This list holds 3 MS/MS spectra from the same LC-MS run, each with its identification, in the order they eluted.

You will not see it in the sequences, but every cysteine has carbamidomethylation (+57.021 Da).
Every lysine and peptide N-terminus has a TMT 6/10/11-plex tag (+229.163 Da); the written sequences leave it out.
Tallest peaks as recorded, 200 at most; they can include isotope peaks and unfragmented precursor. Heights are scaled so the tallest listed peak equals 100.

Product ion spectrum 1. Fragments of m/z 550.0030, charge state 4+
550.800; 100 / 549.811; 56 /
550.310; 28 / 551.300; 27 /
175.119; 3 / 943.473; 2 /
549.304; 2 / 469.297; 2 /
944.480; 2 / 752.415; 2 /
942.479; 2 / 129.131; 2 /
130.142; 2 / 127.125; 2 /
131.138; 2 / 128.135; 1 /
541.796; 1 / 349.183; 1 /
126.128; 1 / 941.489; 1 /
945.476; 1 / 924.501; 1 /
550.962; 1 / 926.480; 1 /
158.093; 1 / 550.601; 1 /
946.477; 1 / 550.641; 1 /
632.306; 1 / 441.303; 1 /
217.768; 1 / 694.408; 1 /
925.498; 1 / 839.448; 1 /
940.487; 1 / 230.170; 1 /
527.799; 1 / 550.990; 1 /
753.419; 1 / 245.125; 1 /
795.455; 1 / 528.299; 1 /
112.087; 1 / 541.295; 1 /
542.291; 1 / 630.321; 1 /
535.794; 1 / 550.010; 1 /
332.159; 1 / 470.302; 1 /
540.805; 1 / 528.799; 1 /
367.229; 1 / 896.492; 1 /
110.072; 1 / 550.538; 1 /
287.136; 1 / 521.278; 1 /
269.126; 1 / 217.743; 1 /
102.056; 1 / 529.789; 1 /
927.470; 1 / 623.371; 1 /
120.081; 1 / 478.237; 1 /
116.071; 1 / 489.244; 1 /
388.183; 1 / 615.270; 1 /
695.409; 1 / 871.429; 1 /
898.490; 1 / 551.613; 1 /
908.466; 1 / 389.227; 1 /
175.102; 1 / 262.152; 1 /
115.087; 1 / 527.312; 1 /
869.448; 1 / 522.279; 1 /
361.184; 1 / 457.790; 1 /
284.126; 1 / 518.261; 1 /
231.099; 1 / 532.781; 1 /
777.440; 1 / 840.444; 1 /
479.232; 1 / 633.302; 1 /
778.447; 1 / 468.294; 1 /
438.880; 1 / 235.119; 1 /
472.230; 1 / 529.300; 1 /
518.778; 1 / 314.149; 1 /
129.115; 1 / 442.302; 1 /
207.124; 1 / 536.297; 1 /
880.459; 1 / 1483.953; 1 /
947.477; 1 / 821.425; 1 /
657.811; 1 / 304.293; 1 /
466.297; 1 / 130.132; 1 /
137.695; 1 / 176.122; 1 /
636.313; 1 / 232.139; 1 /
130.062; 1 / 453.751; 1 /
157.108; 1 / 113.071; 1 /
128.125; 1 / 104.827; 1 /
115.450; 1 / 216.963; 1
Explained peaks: 175.119 (y1 +R) | 232.139 (y2 +G) | 361.184 (y3 +E) | 489.244 (y4 +Q) | 245.125 (y4 2+) | 636.313 (y5 +F) | 367.229 (b1 +H) | 466.297 (b2 +V) | 657.811 (b9 2+) | 438.880 (b9 3+) | 157.108 (y1-H2O) | 158.093 (y1-NH3) | 102.056 (E immonium) | 110.072 (H immonium) | 112.087 (R-NH3 immonium) | 120.081 (F immonium) | 129.115 (R immonium) | 230.170 (whole tag) | 126.128 (reporter ion) | 127.125 (reporter ion) | 128.125 (reporter ion) | 128.135 (reporter ion) | 129.131 (reporter ion) | 130.132 (reporter ion) | 130.142 (reporter ion) | 131.138 (reporter ion) | 176.122 (y1 iso1)
Proposed peptides:
1. HVCTSHPHECSFQEGR, probability 0.99

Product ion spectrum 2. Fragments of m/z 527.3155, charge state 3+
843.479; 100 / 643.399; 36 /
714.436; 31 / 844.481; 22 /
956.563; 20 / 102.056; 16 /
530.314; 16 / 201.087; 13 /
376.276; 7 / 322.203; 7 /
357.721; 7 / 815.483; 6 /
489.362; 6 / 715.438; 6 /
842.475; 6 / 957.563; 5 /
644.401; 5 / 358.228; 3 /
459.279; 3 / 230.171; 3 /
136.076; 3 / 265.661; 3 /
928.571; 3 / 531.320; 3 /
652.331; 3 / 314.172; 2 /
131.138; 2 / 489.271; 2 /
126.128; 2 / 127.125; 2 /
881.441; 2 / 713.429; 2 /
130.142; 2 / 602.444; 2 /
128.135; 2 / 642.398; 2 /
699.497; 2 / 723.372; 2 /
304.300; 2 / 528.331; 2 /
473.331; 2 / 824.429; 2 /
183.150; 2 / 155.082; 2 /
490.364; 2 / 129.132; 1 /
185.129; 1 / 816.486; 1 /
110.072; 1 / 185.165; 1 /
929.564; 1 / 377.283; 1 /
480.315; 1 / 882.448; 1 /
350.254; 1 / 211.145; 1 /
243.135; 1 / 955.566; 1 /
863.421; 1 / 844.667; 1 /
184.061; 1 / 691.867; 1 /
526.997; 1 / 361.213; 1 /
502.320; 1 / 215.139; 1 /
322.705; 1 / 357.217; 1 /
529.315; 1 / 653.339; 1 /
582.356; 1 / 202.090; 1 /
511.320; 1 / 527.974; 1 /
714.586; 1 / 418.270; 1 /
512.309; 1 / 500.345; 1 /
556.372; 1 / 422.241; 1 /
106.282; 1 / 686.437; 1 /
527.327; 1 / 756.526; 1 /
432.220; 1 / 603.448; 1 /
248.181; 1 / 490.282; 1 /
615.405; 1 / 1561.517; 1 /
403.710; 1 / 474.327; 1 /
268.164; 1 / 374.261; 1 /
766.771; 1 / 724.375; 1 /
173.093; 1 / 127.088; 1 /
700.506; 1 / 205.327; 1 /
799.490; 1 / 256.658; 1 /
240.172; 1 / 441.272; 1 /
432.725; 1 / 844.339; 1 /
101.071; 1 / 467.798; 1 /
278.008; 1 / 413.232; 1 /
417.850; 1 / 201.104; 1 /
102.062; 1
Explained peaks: 376.276 (y1 +K) | 489.362 (y2 +L) | 602.444 (y3 +L) | 699.497 (y4 +P) | 350.254 (y4 2+) | 756.526 (y5 +G) | 361.213 (b1 +M) | 489.271 (b2 +Q) | 652.331 (b3 +Y) | 723.372 (b4 +A) | 824.429 (b5 +T) | 881.441 (b6 +G) | 863.421 (b6-H2O) | 101.071 (Q immonium) | 136.076 (Y immonium) | 230.171 (whole tag) | 126.128 (reporter ion) | 127.125 (reporter ion) | 128.135 (reporter ion) | 129.132 (reporter ion) | 130.142 (reporter ion) | 131.138 (reporter ion) | 377.283 (y1 iso1) | 490.364 (y2 iso1) | 603.448 (y3 iso1) | 653.339 (b3 iso1) | 700.506 (y4 iso1) | 724.375 (b4 iso1) | 882.448 (b6 iso1)
Proposed peptides:
1. MQYATGPLLK, probability 0.90

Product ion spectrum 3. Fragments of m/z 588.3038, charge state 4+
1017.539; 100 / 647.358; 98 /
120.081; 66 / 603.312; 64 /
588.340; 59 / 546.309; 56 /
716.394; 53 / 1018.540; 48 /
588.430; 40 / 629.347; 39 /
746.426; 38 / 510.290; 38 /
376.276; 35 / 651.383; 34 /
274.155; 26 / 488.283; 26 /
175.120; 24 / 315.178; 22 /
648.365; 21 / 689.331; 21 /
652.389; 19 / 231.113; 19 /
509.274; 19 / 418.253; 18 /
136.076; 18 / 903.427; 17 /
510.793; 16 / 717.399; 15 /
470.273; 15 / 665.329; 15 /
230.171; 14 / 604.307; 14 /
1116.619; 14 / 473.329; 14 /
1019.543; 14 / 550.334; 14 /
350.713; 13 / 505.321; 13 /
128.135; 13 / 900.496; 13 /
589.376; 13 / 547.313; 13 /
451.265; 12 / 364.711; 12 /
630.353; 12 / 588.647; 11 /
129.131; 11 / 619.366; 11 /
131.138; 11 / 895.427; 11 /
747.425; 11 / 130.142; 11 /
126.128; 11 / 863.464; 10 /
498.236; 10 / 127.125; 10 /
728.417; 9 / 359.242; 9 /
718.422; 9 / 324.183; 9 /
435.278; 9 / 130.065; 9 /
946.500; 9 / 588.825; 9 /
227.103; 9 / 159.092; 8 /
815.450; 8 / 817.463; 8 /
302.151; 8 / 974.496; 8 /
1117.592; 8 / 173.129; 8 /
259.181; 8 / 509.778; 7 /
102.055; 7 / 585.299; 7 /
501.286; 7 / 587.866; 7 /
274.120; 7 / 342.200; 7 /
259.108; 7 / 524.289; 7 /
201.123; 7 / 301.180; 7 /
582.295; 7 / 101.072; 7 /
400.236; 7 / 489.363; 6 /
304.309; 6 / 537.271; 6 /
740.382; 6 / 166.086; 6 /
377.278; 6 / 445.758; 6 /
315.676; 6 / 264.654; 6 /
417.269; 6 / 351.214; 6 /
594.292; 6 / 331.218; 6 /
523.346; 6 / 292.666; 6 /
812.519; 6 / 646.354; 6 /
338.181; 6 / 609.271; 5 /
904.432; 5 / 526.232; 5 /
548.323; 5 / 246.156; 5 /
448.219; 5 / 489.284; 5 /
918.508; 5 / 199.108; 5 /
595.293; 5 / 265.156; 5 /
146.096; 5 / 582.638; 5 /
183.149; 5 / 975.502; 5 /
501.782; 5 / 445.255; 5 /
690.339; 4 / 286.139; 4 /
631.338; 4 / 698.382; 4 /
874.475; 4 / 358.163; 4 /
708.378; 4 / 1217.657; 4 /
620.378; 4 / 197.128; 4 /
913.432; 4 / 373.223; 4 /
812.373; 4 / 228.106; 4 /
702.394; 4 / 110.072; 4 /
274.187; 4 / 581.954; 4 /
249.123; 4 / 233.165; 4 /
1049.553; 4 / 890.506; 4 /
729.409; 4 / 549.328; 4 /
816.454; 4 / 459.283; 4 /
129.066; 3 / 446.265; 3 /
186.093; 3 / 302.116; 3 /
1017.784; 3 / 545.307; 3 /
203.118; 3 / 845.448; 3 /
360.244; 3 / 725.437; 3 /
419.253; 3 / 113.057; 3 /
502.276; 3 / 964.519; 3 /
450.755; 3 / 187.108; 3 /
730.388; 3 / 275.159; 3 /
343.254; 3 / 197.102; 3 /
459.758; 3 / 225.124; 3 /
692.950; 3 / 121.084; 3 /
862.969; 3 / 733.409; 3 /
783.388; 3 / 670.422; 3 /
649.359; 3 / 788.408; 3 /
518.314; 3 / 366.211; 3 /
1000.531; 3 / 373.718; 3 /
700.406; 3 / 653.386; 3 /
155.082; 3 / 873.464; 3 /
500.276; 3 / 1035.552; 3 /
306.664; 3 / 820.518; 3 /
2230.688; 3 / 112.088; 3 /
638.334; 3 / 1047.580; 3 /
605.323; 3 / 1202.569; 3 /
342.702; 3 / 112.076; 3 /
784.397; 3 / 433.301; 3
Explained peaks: 376.276 (y1 +K) | 505.321 (y2 +E) | 815.450 (y4 +YF) | 1049.553 (y6 +AY) | 331.218 (b1 +T) | 689.331 (b4 +QDD) | 903.427 (b6 +VD) | 1202.569 (b9 +IAD) | 546.309 (a3) | 101.072 (Q immonium) | 102.055 (E immonium) | 120.081 (F immonium) | 136.076 (Y immonium) | 230.171 (whole tag) | 126.128 (reporter ion) | 127.125 (reporter ion) | 128.135 (reporter ion) | 129.131 (reporter ion) | 130.142 (reporter ion) | 131.138 (reporter ion) | 121.084 (F immonium iso1) | 377.278 (y1 iso1) | 547.313 (a3 iso1) | 690.339 (b4 iso1) | 816.454 (y4 iso1) | 904.432 (b6 iso1)
Proposed peptides:
1. TQDDVDIADVAYYFEK, probability 0.90

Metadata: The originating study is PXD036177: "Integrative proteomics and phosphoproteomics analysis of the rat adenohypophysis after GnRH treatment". Sample source (organism): Rattus norvegicus. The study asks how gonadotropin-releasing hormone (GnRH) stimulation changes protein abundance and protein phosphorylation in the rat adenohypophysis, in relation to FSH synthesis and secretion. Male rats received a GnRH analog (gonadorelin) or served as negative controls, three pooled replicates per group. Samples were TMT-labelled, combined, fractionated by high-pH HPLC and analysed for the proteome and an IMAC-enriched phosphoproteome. Adenohypophysis lysed in 8 M urea, reduced, alkylated, trypsin digested, TMT labelled, high-pH reverse-phase fractionated, IMAC phosphopeptide enrichment; EASY-nLC 1200 nanoLC coupled to Q Exactive HF-X, DDA, MaxQuant. The sample: material: adenohypophysis; multiplexed conditions: negative control and GnRH (gonadorelin) treated. The proteins underwent trypsin digestion. Ion dissociation was performed by HCD.